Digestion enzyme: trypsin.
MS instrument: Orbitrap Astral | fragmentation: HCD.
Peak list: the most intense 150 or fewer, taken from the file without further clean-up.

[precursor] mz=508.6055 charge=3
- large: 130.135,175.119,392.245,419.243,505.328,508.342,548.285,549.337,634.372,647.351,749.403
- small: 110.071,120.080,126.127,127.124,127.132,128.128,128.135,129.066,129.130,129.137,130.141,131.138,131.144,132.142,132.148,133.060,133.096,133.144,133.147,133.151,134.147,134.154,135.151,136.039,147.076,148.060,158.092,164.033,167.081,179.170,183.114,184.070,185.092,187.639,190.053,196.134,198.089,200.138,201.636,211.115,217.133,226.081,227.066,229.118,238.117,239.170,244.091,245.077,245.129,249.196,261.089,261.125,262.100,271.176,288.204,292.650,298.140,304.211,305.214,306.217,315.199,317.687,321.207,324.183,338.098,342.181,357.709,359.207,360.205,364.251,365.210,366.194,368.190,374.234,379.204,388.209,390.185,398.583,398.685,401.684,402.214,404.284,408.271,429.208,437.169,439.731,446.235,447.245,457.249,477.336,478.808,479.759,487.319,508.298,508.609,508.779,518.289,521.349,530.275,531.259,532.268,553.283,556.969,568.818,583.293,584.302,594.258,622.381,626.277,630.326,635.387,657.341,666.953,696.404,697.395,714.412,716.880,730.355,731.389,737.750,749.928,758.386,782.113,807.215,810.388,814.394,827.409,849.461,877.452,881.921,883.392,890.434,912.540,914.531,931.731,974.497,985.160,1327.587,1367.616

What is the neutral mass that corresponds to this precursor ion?
From (m/z − 1.00728) × 3 we get 1522.795 Da.

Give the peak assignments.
[(175.12, "y1 +R"), (288.20, "y2 +L"), (419.24, "y3 +M"), (548.29, "y4 +E"), (647.35, "y5 +V"), (324.18, "y5++"), (388.21, "y6++ +Q"), (890.43, "y7 +D"), (392.25, "b1 +[TMTpro]-S"), (505.33, "b2 +L"), (634.37, "b3 +E"), (749.40, "b4 +D"), (877.45, "b5 +Q"), (158.09, "y1-NH3"), (271.18, "y2-NH3"), (402.21, "y3-NH3"), (530.28, "y4-H2O"), (531.26, "y4-NH3"), (630.33, "y5-NH3"), (758.39, "y6-NH3"), (379.20, "y6-H2O++"), (487.32, "b2-H2O"), (731.39, "b4-H2O"), (364.25, "a1"), (477.34, "a2"), (849.46, "a5"), (508.61, "precursor+++"), (227.07, "int ED-H2O"), (229.12, "int VE"), (244.09, "int DQ"), (245.08, "int ED"), (261.09, "int EM"), (305.21, "intact tag"), (126.13, "reporter ion"), (127.12, "reporter ion"), (127.13, "reporter ion"), (128.13, "reporter ion"), (128.14, "reporter ion"), (129.13, "reporter ion"), (129.14, "reporter ion"), (130.14, "reporter ion"), (130.14, "reporter ion"), (131.14, "reporter ion"), (131.14, "reporter ion"), (132.14, "reporter ion"), (132.15, "reporter ion"), (133.14, "reporter ion"), (133.15, "reporter ion"), (133.15, "reporter ion"), (134.15, "reporter ion"), (134.15, "reporter ion"), (135.15, "reporter ion")]

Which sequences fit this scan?
[TMTpro]-SLEDQVEMLR, 99%

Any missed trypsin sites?
None were missed.

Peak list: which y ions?
y1, y2, y3, y4, y5, y6 and y7.